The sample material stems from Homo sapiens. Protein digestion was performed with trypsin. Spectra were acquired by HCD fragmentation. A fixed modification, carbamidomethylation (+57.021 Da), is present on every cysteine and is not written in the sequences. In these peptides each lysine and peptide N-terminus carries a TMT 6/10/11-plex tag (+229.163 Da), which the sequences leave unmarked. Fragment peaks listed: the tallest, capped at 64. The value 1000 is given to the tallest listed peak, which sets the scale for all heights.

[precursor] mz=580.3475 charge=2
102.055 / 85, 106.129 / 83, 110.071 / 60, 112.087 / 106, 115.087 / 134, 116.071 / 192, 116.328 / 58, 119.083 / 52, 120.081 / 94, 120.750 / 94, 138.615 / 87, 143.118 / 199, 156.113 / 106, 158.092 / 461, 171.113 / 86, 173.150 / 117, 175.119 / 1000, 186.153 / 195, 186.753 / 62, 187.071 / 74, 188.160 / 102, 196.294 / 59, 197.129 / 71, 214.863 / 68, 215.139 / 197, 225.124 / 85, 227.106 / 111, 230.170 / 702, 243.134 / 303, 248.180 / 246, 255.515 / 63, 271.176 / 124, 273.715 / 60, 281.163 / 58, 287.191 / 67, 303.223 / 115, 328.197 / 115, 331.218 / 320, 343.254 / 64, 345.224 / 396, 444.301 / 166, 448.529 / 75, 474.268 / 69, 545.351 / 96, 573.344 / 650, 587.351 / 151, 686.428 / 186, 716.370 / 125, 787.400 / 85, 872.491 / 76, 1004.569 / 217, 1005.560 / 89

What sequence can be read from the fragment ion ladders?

Precursor (2+) at m/z 580.3475: neutral mass 1158.680 Da.

From the C-terminus, the y series, with water plus one proton (19.018) as its origin:
y1 175.119: +156.101 = R
y3 345.224: +170.105 = a gap consistent with A + V, or G + L/I
y4 474.268: +129.044 = E
y5 587.351: +113.083 = L/I
Remainder from the last y ion to MH+: 572.34 = an unread stretch

b ladder as read from the N-terminus, with a proton (1.007) as the base:
b1 331.218: +330.211 = T with the terminal +229.16
b2 444.301: +113.083 = L/I
b3 573.344: +129.043 = E
b4 686.428: +113.084 = L/I
b(n) 872.491: +186.063 = a gap consistent with W, or A + D, or E + G
What remains between the final b ion and the whole peptide (MH+, less water)? 269.19 = a gap consistent with L/I + R

From b 872.491, y 345.224 and the neutral mass: 57.02 = G
From b 872.491, y 175.119 and the neutral mass: 113.08 = L/I

The spectrum is assigned to TIEIEGLR, calculated mass 1158.681 Da. The ladders do not distinguish L from I.

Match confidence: confident, 99%
Ions assigned: imm E (102.055), imm R-NH3 (112.087), int. GL-CO (143.118), y1-NH3 (158.092), int. GL (171.113), y1 (175.119), int. EG (187.071), int. IE-CO (215.139), int. IE-H2O (225.124), whole tag (230.170), int. IE (243.134), y2-NH3 (271.176), a1 (303.223), y3-NH3 (328.197), b1 (331.218), y3 (345.224), b2 (444.301), y4 (474.268), a3 (545.351), b3 (573.344), y5 (587.351), b4 (686.428), b6 (872.491)